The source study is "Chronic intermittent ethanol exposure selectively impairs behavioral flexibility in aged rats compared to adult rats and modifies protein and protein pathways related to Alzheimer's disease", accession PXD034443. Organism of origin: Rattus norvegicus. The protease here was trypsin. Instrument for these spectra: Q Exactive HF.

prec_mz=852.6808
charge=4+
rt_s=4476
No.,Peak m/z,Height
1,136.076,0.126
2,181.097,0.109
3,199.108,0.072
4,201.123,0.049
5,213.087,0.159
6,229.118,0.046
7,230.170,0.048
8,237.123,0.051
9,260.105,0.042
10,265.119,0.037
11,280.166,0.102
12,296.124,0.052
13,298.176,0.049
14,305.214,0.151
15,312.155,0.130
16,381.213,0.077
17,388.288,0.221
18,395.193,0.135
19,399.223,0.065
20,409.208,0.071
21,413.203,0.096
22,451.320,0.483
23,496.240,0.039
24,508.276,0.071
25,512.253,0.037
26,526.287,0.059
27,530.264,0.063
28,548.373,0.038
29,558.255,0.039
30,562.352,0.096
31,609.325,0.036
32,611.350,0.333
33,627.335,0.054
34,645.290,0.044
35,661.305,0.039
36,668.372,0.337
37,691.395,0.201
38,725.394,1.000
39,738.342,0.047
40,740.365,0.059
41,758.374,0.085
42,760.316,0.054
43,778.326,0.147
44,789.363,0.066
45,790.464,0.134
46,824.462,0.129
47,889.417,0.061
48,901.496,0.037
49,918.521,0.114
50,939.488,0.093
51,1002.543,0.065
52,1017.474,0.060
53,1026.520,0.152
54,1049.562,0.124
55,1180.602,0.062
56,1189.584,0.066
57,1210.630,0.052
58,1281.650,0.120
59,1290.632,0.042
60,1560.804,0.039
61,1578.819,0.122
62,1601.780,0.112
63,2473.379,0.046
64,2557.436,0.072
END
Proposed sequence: IDPTVTMMQVEEK[TMTpro]PDVTYSDVGGC[Carbamidomethyl]K[TMTpro]
How sure: 0.99
Mods: a TMTpro tag on K13, carbamidomethylation on C24 and a TMTpro tag on K25
Molecular formula: C134[13C]14H241N31[15N]4O49S3
Intensity explained: 72%
Order taken from the database: I1-D2, P3-V5, V10-K13, P14-V16
Peak identities:
451.320  y1 +K[TMTpro]
611.350  y2 +C[Carbamidomethyl]
668.372  y3 +G
725.394  y4 +G
824.462  y5 +V
939.488  y6 +D
1026.520  y7 +S
1189.584  y8 +Y
1290.632  y9 +T
1601.780  y12 +PDV
229.118  b2 +ID
526.287  b5 +PTV
627.335  b6 +T
758.374  b7 +M
889.417  b8 +M
1017.474  b9 +Q
409.208  b4-H2O
508.276  b5-H2O
609.325  b6-H2O
740.365  b7-H2O
201.123  a2
298.176  a3
181.097  internal PT-H2O
199.108  internal PT
213.087  internal DP
237.123  internal TY-CO
260.105  internal MQ
265.119  internal TY
312.155  internal PDV
399.223  internal PTVT
413.203  internal DPTV
530.264  internal PTVTM
562.352  internal EK[TMTpro]
661.305  internal PTVTMM
691.395  internal EEK[TMTpro]
790.464  internal VEEK[TMTpro]
136.076  Imm-Y
305.214  whole tag